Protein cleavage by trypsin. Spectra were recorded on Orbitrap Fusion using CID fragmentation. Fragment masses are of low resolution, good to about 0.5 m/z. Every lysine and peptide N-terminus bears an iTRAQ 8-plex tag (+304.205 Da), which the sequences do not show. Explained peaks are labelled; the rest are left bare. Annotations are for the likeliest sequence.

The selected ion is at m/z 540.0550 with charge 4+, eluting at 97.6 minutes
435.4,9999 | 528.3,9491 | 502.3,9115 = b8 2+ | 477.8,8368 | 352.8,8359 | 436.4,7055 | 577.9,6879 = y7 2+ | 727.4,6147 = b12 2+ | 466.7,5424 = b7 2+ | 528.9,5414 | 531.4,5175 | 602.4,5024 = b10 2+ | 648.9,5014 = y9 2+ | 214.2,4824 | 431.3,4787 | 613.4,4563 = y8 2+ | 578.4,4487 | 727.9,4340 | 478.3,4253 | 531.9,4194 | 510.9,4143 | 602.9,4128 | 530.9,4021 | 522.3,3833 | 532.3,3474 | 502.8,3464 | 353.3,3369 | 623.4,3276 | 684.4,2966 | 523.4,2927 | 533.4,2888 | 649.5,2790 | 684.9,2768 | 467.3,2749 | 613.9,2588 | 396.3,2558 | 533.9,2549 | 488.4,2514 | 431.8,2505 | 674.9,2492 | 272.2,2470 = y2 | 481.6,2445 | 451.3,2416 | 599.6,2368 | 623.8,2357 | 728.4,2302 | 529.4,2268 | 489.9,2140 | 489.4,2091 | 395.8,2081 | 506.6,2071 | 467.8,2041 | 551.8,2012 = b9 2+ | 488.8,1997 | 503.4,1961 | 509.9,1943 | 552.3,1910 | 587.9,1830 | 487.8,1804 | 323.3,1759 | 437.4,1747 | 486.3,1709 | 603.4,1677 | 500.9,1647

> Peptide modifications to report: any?
The answer is no.

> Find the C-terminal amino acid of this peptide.
R (arginine).

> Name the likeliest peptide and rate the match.
APSMVAAAVTYSKPR
Chance of being right: 0.99
Other contenders: nothing close